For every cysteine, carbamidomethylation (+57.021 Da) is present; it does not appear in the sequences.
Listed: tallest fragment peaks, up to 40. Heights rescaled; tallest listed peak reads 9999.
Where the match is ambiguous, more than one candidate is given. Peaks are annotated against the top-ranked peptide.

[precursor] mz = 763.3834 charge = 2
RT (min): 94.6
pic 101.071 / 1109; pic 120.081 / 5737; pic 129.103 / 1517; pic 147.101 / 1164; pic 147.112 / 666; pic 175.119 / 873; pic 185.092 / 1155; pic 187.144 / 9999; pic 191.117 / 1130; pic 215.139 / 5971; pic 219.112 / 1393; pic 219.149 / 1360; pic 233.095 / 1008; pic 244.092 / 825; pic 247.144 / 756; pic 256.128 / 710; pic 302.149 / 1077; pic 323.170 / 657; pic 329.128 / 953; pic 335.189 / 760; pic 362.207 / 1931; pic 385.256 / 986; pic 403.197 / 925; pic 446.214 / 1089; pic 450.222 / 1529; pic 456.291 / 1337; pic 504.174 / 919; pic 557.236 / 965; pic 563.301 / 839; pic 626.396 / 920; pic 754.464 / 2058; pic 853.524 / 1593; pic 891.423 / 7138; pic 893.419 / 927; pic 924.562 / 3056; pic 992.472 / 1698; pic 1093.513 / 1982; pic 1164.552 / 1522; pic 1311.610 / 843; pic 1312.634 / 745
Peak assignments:
y1 147.112
y3 335.189
y4 450.222
y5 563.301
y8 891.423
y8++ 446.214
y9 992.472
y10 1093.513
y11 1164.552
y12 1311.610
b2 215.139
b3 362.207
y1-H2O 129.103
a2 187.144
internal-FA-CO 191.117
internal-FA 219.112
internal-PCA 329.128
internal-PCALD 557.236
imm(F) 120.081
Best candidate: TLFATTPCALDSTK
ID confidence: 99%
PTMs: only the fixed ones
Molecular formula: C66H108N16O23S
Explained intensity: 66%
Cleavages seen: 9 of 13
Measured neutral mass: 1524.752 Da
Apparently also in the isolation window: MEQDVAVQAVAPLR (2+, m/z 763.91): y1 175.119, y3 385.256, y4 456.291, b4 504.174, y6 626.396, y8 853.524, y9 924.562

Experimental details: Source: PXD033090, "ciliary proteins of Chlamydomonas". The sample analysed here came from Chlamydomonas reinhardtii. Sample conditions: strain: 21gr (CC-1690, mt+); genotype: wild type; material: cilia. Protease used: trypsin. Recorded with HCD fragmentation (instrument: Q Exactive HF).